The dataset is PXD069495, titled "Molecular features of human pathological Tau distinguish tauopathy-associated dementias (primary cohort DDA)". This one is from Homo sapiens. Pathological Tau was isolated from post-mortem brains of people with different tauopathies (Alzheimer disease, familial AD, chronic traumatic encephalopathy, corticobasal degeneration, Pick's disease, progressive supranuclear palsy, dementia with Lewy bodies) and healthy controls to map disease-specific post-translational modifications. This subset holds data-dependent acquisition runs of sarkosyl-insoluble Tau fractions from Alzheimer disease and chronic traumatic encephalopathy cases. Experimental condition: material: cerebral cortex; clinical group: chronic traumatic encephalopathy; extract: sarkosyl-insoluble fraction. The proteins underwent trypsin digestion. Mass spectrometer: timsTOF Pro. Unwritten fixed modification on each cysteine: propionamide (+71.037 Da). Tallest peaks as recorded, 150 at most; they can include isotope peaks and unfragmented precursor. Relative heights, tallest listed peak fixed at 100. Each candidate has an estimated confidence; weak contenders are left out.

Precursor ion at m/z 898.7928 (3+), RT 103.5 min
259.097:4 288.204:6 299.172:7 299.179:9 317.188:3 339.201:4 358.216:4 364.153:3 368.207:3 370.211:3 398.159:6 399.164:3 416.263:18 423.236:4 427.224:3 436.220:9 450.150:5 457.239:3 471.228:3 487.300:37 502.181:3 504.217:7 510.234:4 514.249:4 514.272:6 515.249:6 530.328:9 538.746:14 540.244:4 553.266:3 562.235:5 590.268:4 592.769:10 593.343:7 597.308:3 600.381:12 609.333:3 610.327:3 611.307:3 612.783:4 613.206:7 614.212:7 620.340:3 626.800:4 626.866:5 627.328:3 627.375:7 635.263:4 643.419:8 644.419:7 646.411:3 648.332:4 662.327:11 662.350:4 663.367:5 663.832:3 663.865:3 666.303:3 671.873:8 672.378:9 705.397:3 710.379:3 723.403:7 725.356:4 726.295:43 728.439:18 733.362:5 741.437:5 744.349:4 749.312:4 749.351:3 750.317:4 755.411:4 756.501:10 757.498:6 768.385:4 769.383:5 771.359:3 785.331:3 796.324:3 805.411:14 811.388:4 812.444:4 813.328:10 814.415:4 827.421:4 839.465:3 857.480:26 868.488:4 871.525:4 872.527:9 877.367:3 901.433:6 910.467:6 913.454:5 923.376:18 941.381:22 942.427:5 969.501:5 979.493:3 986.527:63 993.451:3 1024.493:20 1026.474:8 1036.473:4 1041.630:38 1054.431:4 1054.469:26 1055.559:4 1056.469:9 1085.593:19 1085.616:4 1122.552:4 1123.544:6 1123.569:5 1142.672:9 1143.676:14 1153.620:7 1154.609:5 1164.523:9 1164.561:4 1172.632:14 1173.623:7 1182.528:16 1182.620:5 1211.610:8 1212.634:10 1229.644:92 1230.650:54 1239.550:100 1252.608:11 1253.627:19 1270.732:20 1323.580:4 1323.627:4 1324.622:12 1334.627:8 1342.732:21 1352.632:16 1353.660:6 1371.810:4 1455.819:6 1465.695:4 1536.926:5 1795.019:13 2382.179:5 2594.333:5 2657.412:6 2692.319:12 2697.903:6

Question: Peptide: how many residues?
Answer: It has 23 residues.

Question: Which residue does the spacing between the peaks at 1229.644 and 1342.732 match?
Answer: Observed 113.088, residue mass 113.084, matched to leucine or isoleucine (L/I).

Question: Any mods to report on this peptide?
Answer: Yes, namely oxidation on M3.

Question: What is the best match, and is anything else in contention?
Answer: YCM(ox)QLSQIQGLIGSVEEQLAQLR
Est. probability: 99%
Alternative assignments: none close

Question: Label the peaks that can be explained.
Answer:
1239.55,b10
1229.64,y11
986.53,y8
1230.65,y11+i
726.30,b5
487.30,y4
1054.47,b8
857.48,y7
941.38,b7
1342.73,y12
1085.59,y9
923.38,b7-H2O
416.26,y3
728.44,y6
1182.53,b9
1352.63,b11
1172.63,y10
600.38,y5
1212.63,y11-NH3
813.33,b6
1164.52,b9-H2O
672.38,y12(2+)+i
1334.63,b11-H2O
671.87,y12(2+)
1026.47,a8
299.17,internal IQG
613.21,b4
1455.82,y13
288.20,y2
969.50,y8-NH3
450.15,internal CM(ox)Q
1154.61,y10-H2O
663.37,y12-NH3(2+)
868.49,y16-H2O(2+)
812.44,y15-NH3(2+)
1036.47,b8-H2O
370.21,internal QIQ
785.33,a6
663.87,y12-NH3(2+)+i
457.24,internal QLSQ
839.47,y7-H2O

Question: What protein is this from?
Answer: Keratin, type I cytoskeletal 16 (KRT16, P08779), residues 368 to 390.

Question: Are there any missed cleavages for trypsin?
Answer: No.

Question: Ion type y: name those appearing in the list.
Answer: y2, y3, y4, y5, y6, y7, y8, y9, y10, y11, y12 and y13.